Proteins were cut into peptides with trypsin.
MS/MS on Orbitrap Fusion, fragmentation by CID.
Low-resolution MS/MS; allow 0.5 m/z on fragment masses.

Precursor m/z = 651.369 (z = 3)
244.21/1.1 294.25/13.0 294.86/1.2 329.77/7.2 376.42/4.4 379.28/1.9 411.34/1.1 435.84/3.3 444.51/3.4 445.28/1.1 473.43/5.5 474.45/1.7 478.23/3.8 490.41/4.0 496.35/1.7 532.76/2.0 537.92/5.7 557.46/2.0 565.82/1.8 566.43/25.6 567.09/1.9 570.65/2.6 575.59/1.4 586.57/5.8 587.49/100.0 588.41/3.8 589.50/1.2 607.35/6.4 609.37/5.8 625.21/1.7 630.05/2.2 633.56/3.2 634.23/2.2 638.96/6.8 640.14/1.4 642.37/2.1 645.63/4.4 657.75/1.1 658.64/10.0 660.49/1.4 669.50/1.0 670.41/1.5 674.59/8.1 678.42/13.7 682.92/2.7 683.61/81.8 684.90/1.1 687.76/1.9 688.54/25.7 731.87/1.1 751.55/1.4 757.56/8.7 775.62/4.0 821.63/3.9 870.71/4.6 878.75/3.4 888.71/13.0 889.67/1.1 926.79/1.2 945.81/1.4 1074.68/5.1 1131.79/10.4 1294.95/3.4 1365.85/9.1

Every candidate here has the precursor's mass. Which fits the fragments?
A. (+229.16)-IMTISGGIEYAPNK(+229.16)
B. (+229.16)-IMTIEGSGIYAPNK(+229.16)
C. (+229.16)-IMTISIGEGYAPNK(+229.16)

Choice C ((+229.16)-IMTISIGEGYAPNK(+229.16)). The b and y ions that match come to 18 for A, 15 for B and 21 for C.

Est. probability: 99%
Marked peaks: 376.42 (y1), 490.41 (y2), 587.49 (y3), 294.25 (y3^2), 658.64 (y4), 329.77 (y4^2), 821.63 (y5), 878.75 (y6), 688.54 (b4), 775.62 (b5), 888.71 (b6), 1074.68 (b8), 537.92 (b8^2), 1131.79 (b9), 566.43 (b9^2), 1294.95 (b10), 1365.85 (b11), 683.61 (b11^2), 757.56 (b5-18), 870.71 (b6-18), 638.96 (b10-18^2), 674.59 (b11-18^2), 645.63 (parent-18^3), 588.41 (y3 13C), 889.67 (b6 13C)